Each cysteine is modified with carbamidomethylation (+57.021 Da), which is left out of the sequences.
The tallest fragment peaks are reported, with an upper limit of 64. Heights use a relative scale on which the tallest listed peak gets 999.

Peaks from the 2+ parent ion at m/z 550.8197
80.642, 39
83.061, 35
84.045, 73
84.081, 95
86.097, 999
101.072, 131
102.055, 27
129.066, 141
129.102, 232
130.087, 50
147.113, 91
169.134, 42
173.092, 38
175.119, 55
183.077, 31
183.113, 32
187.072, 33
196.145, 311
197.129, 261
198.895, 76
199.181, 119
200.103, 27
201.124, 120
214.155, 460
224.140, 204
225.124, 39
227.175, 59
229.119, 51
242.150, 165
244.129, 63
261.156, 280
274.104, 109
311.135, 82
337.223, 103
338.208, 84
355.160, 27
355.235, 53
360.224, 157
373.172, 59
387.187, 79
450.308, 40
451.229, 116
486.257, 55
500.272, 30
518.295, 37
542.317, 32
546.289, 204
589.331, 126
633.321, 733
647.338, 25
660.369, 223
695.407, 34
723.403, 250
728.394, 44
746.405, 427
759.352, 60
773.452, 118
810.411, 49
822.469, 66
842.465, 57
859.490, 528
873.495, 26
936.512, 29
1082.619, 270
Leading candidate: QILLSGEVNK, probable or QIILSGEVNK, outside chance
These differ only by I and L, which have the same mass.
Calculated monoisotopic mass: 1099.6237 Da; Bonds covered: 7 of 9; Measured neutral mass: 1099.625 Da; Residues the ladder does not order: Q1-I2, G6-E7
Interpreted peaks under the best match: 84.045: immonium E-H2O; 84.081: immonium K-NH3; 86.097: immonium L/I; 101.072: a1; 102.055: immonium E; 129.102: y1-H2O; 130.087: y1-NH3; 147.113: y1; 183.113: internal-LS-H2O; 187.072: internal-GE; 199.181: internal-IL-CO; 201.124: internal-LS; 214.155: a2; 224.140: b2-H2O; 225.124: b2-NH3; 227.175: internal-IL; 229.119: internal-EV; 242.150: b2; 244.129: y2-NH3; 261.156: y2; 274.104: internal-SGE; 337.223: b3-H2O; 338.208: b3-NH3; 355.235: b3; 360.224: y3; 373.172: internal-SGEV; 387.187: internal-LSGE; 450.308: b4-H2O; 546.289: y5; 633.321: y6; 723.403: b7-H2O; 728.394: y7-H2O; 746.405: y7; 822.469: b8-H2O; 842.465: y8-NH3; 859.490: y8; 936.512: b9-H2O

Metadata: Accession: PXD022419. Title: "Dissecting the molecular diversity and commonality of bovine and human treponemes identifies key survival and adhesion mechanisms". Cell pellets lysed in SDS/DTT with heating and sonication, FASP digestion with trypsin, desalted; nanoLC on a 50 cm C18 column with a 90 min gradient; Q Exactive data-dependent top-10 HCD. Sample conditions: organism: Treponema phagedenis; material: cell pellet. The proteins were cleaved with trypsin. Note that the instrument was Q Exactive.